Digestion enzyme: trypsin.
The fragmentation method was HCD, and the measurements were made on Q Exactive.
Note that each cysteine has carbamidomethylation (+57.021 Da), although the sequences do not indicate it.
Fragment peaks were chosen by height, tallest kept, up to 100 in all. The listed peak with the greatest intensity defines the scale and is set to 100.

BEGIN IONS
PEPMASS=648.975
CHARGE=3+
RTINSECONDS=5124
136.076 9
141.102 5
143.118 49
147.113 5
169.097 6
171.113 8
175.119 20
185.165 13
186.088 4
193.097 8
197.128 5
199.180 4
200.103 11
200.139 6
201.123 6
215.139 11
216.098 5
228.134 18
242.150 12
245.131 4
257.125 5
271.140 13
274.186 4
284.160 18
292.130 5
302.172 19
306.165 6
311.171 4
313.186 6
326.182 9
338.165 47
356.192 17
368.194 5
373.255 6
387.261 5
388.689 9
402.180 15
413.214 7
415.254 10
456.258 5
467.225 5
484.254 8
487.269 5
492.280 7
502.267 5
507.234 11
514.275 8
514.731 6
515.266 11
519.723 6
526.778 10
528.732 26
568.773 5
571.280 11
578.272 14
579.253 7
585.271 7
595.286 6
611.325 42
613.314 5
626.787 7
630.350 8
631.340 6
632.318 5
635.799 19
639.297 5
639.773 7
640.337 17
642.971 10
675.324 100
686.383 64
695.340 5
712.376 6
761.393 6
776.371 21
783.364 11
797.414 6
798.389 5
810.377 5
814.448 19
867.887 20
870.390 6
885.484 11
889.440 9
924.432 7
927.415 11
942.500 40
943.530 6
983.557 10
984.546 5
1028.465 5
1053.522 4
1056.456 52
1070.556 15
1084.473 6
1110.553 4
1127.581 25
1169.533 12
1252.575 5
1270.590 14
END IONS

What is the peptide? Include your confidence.
LGERDPDSGELTPAGM(+15.99)QR
How sure: 99%

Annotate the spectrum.
175.12: y1; 507.23: y4; 578.27: y5; 675.32: y6; 338.17: y6^2; 776.37: y7; 388.69: y7^2; 639.30: y12^2; 171.11: b2; 456.26: b4; 571.28: b5; 783.36: b7; 870.39: b8; 927.42: b9; 1056.46: b10; 528.73: b10^2; 1169.53: b11; 585.27: b11^2; 1270.59: b12; 635.80: b12^2; 514.28: y5-64; 611.33: y6-64; 306.17: y6-64^2; 712.38: y7-64; 519.72: b10-18^2; 1252.58: b12-18; 626.79: b12-18^2; 143.12: a2; 1028.47: a10; 642.97: precursor-18^3; 141.10: internal-PA-28; 169.10: internal-PA; 197.13: internal-LT-18; 215.14: internal-LT

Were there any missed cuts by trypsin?
The number of missed sites is 1: after R4.

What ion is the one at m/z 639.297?
Peak at m/z 639.297, assigned y12^2: the last 12 residues (DSGELTPAGMQR), charge 2+.

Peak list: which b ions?
b2, b4, b5, b7, b8, b9, b10, b11 and b12.